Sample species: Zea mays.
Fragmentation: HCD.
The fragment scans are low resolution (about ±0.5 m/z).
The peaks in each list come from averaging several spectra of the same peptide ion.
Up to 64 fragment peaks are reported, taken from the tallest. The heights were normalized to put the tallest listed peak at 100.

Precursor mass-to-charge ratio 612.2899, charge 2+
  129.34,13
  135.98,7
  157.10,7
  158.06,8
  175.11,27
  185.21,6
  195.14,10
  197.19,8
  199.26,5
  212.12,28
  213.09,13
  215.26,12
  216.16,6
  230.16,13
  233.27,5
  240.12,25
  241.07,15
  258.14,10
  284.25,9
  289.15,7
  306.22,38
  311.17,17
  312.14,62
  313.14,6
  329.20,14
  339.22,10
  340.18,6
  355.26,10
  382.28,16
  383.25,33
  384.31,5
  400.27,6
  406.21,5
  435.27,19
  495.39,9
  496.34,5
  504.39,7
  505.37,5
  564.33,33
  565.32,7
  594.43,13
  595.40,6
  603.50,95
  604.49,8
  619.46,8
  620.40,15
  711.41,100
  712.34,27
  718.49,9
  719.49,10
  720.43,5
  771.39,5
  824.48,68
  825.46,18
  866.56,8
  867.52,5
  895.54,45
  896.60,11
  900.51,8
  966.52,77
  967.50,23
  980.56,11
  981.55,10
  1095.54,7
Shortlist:
1) QEAALFEEMR: 99%
Mods: none; Monoisotopic mass: 1222.5652 Da; Share of listed intensity explained: 74%; Bond coverage: 9 of 9; Order not shown by the fragments: none
What each peak is:
- 175.11: y1
- 306.22: y2
- 435.27: y3
- 564.33: y4
- 711.41: y5
- 824.48: y6
- 895.54: y7
- 966.52: y8
- 1095.54: y9
- 258.14: b2
- 329.20: b3
- 400.27: b4
- 157.10: y1-H2O
- 158.06: y1-NH3
- 289.15: y2-NH3
- 240.12: b2-H2O
- 311.17: b3-H2O
- 312.14: b3-NH3
- 382.28: b4-H2O
- 383.25: b4-NH3
- 495.39: b5-H2O
- 771.39: b7-H2O
- 900.51: b8-H2O
- 230.16: a2
- 603.50: p-H2O 2+
- 384.31: b4-NH3 isotope
- 565.32: y4 isotope
- 712.34: y5 isotope
- 825.46: y6 isotope
- 896.60: y7 isotope
- 967.50: y8 isotope